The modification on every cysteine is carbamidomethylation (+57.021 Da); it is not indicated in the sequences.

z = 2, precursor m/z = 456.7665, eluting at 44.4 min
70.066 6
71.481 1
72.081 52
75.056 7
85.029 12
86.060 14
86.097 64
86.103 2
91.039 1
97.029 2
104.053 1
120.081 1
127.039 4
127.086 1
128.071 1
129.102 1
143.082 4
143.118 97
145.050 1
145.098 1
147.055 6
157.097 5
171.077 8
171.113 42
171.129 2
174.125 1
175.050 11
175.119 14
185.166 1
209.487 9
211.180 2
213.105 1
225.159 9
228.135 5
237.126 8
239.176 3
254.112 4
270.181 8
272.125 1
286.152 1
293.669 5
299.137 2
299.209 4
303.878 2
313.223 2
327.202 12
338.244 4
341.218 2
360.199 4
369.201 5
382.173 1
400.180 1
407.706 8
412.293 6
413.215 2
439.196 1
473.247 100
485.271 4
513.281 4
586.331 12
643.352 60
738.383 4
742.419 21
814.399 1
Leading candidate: GIVGLP[Oxidation]GQR (90%)
Observed mass: 911.518 Da
Peak labels: imm. P (70.066), imm. V (72.081), imm. L/I (86.097), VG-CO internal (129.102), P[Oxidation]G-CO internal (143.082), a2 (143.118), VG internal (157.097), P[Oxidation]G internal (171.077), b2 (171.113), y1 (175.119), y4 2+ (237.126), b3 (270.181), y2-NH3 (286.152), y5 2+ (293.669), P[Oxidation]GQ internal (299.137), a4 (299.209), b4 (327.202), y3 (360.199), y4 (473.247), y5 (586.331), y6 (643.352), y7 (742.419)

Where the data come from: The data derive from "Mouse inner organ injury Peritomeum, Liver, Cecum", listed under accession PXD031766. Organism: Mus musculus. Conditions of this sample: strain: C57BL/6J; genotype: wild type; material: peritoneum; site: distant wound; treatment: surface matrix labeling with NHS-biotin and distant injury; time: 24 hours post injury; extract: streptavidin pulldown of biotin-labeled matrix. enzyme=trypsin. The instrument was Q Exactive HF, and the fragmentation method was HCD.